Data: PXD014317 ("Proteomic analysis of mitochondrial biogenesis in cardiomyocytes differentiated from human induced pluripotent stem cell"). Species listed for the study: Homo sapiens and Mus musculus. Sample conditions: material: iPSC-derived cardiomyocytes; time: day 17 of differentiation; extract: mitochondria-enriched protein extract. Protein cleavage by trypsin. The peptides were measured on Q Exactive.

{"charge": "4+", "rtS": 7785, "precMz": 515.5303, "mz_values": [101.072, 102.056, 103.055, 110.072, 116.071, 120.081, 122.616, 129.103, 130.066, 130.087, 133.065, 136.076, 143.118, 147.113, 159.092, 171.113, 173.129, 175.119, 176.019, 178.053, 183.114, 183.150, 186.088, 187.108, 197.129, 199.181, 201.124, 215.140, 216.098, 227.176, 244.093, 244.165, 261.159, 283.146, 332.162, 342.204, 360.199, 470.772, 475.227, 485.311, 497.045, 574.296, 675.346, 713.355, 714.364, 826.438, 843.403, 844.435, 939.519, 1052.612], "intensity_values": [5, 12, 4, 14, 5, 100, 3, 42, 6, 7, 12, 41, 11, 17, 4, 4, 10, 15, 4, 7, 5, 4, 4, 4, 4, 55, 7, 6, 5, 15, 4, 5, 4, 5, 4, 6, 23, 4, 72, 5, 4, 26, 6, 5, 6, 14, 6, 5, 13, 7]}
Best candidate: IIEDLRAQIFANTVDNAR (prob. 90%)
Mods: none | Chemical formula: C89H147N27O29 | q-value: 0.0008 | Protein match: Keratin, type I cytoskeletal 18 (KRT18, P05783) | Residues: 132-149 | Measured neutral mass: 2058.092 Da
Ion assignments: 101.072 Imm-Q, 102.056 Imm-E, 120.081 Imm-F, 173.129 int. TV-CO, 175.119 y(1), 183.114 int. TV-H2O, 186.088 int. AN, 199.181 a(2), 201.124 int. TV, 216.098 int. NT, 227.176 b(2), 261.159 int. IF, 360.199 y(3), 475.227 y(4), 574.296 y(5), 675.346 y(6), 843.403 y(8)-NH3, 939.519 b(8), 1052.612 b(9)